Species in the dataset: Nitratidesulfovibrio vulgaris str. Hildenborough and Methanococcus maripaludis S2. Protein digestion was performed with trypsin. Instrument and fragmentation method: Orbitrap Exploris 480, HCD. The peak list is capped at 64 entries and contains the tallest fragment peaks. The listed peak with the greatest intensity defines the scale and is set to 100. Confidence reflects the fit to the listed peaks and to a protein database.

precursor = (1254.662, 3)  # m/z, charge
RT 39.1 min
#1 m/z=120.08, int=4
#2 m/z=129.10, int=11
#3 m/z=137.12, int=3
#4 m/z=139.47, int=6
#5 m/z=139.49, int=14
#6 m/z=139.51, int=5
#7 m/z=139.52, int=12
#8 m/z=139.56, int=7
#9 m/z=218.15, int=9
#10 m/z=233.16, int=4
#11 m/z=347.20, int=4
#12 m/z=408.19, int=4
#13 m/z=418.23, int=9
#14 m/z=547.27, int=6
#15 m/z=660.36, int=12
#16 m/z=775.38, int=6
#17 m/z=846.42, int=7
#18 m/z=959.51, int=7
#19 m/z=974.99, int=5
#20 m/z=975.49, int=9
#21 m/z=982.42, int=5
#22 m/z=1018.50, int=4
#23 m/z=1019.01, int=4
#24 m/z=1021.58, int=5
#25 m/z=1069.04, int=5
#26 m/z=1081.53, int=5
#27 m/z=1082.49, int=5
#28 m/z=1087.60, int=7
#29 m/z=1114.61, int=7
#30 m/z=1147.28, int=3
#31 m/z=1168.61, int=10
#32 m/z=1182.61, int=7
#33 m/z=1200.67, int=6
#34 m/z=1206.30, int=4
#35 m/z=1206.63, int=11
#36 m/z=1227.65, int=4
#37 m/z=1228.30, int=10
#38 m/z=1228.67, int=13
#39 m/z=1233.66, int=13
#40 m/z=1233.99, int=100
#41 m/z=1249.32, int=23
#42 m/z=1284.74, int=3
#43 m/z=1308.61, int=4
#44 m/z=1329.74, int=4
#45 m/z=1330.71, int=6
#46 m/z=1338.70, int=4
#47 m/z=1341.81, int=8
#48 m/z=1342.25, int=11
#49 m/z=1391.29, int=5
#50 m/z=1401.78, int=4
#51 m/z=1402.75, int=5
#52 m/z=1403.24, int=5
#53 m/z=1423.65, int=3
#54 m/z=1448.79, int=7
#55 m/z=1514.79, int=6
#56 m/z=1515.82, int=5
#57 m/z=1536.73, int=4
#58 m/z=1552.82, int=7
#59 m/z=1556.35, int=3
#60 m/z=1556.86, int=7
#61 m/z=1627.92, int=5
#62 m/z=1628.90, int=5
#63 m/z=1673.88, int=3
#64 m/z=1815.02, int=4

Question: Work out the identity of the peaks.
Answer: 218.15 y2 +AK; 347.20 y3 +E; 418.23 y4 +A; 547.27 y5 +E; 660.36 y6 +I; 775.38 y7 +D; 846.42 y8 +A; 959.51 y9 +L; 1087.60 y10 +K; 1200.67 y11 +I; 1329.74 y12 +E; 1514.79 y14 +NA; 1227.65 y23²⁺; 408.19 b3 +FLM(+15.99); 982.42 b8; 1308.61 b11 +VNI; 974.99 b17²⁺; 1018.50 b18²⁺ +S; 129.10 y1-H2O; 233.16 a2; 120.08 Imm-F; 975.49 b17²⁺ M+1

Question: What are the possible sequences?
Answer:
1. FLM(+15.99)DESKDVNINIGEKVSVLNAEIKLADIEAEAK (confident)

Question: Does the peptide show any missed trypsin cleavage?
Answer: 3 missed, following K7, K16 and K25.

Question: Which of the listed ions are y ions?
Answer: y2, y3, y4, y5, y6, y7, y8, y9, y10, y11, y12, y14 and y23.

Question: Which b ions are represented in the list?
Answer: b3, b8, b11, b17 and b18.

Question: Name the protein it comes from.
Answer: S-layer protein (slp, Q6M088, Methanococcus maripaludis), residues 452 to 485.